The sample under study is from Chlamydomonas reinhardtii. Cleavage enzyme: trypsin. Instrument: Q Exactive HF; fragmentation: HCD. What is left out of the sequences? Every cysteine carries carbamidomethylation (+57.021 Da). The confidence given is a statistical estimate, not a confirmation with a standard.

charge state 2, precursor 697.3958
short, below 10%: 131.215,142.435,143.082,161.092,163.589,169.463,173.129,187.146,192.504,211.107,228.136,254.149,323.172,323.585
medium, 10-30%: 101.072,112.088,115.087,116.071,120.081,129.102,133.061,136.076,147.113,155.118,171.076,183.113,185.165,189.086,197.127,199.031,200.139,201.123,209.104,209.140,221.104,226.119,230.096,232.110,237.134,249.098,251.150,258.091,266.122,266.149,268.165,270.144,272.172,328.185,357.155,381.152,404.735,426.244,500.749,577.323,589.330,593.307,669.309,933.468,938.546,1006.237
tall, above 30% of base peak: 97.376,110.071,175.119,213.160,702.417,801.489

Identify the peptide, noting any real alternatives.
VLDQHVITALER (high, 99%)

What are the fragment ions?
101.072 Imm-Q, 110.071 Imm-H, 112.088 Imm-R-17, 175.119 y1, 185.165 a2, 213.160 b2, 328.185 b3, 381.152 internal DQH, 589.330 y5, 593.307 b5, 702.417 y6, 801.489 y7, 938.546 y8

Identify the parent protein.
Flagellar associated protein (CHLRE_06g268650v5, A0A2K3DN67), residues 147 to 158.

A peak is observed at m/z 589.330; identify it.
You are looking at y5 at m/z 589.330, which corresponds to the last 5 residues (TALER), charge 1+.

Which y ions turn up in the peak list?
y1, y5, y6, y7 and y8.

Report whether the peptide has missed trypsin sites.
None present.